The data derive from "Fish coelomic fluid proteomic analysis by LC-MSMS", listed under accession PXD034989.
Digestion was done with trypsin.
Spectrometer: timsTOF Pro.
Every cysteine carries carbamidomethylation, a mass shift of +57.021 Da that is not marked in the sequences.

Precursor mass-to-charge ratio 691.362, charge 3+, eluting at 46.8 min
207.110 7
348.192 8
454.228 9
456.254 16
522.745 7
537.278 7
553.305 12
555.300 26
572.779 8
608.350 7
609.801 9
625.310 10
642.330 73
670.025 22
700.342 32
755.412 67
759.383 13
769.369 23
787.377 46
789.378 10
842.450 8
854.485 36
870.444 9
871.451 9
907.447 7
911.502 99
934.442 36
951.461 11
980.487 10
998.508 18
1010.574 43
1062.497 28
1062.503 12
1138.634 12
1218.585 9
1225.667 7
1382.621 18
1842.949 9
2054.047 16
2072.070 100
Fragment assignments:
555.300	y5
642.330	y6
755.412	y7
854.485	y8
911.502	y9
456.254	y9++
1010.574	y10
1138.634	y11
553.305	b5
700.342	b6
787.377	b7
934.442	b8
1062.503	b9
1218.585	b11
609.801	b11++
759.383	b14++
871.451	b16++
625.310	y6-NH3
769.369	b7-H2O
870.444	b8-CH4SO
998.508	b9-CH4SO
522.745	b9-H2O++
572.779	b10-NH3++
670.025	precursor-CH4SO+++
2072.070	precursor
Sequences that fit:
  RPLEGM[Oxidation]SFQVGVLSHSGVR (99%)
Elemental formula: C89H146N28O27S; Calculated mass: 2071.0633 Da; Share of listed intensity explained: 82%; Bond coverage: 11 of 18; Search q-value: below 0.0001; Protein match: Uncharacterized protein (A0A8C7NFP6); Protein positions: 59-77; Observed mass: 2071.064 Da; Order not fixed by the main ion series: R1-G5, H15-S16, G17-R19